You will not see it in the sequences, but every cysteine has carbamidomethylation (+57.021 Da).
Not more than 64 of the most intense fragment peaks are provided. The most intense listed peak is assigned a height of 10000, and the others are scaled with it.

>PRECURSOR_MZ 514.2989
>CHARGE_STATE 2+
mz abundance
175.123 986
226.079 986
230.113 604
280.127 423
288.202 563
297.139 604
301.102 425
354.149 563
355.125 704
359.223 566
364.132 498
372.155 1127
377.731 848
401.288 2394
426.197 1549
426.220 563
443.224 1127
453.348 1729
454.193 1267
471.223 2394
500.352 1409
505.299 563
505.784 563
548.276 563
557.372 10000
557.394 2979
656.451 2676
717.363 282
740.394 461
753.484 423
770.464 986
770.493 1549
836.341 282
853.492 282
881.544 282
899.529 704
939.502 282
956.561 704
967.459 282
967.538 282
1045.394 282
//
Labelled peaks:
288.202  y2
401.288  y3
500.352  y4
557.372  y5
656.451  y6
770.493  y7
899.529  y8
956.561  y9
372.155  b4
471.223  b5
740.394  b8
853.492  b9
355.125  b4-NH3
454.193  b5-NH3
230.113  a3
443.224  a5
505.299  parent-H2O²⁺
505.784  parent-NH3²⁺
Top hit: AGENVGVLLR
Confidence in the match: 99%
Other candidates: none
Modifications: none
Mass error: +1.0 ppm
Explained intensity: 64%
Bond coverage: 9 of 9
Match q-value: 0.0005
Protein: Elongation factor Tu (tufA, P0A6N3)
Position in protein: 271-280
Protein's organism: Escherichia coli
Neutral mass: 1026.583 Da
Order not shown by the fragments: none

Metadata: The material is from Escherichia coli. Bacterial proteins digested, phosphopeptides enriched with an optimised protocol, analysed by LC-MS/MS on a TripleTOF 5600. Sample details: extract: phosphopeptide enrichment. The digestion used trypsin. Spectra from TripleTOF 5600.